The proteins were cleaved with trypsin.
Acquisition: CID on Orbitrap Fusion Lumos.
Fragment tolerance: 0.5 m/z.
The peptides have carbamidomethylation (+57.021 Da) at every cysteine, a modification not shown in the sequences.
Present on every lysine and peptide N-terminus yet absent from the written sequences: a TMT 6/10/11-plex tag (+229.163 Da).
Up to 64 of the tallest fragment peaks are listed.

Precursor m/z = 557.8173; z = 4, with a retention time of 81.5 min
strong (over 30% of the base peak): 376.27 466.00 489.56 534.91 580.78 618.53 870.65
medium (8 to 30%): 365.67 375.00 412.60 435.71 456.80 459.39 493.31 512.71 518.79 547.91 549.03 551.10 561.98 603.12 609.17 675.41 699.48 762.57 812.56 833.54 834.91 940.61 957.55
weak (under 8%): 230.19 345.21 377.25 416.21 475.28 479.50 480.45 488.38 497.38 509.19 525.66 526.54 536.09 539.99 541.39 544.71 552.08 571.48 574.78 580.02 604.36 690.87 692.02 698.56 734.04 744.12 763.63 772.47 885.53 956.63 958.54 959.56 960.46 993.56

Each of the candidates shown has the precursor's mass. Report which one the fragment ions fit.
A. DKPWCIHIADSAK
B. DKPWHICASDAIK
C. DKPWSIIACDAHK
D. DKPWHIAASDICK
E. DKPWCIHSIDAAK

Chosen: B (DKPWHICASDAIK). Counting the matched b and y ions gives 9 for A, 21 for B, 8 for C, 12 for D and 10 for E.

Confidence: 99%
Assignments: 345.21 b1+ | 376.27 y1+ | 377.25 y1+ M+1 | 466.00 b7+++ | 489.56 y2+ or b8+++ | 493.31 b4++ | 497.38 y7++ | 518.79 b9+++ | 561.98 b5++ | 580.78 b11+++ | 618.53 b6++ | 675.41 y4+ | 698.56 b7++ | 734.04 b8++ | 762.57 y5+ | 763.63 y5+ M+1 | 833.54 y6+ | 834.91 b10++ | 870.65 b11++ | 993.56 y7+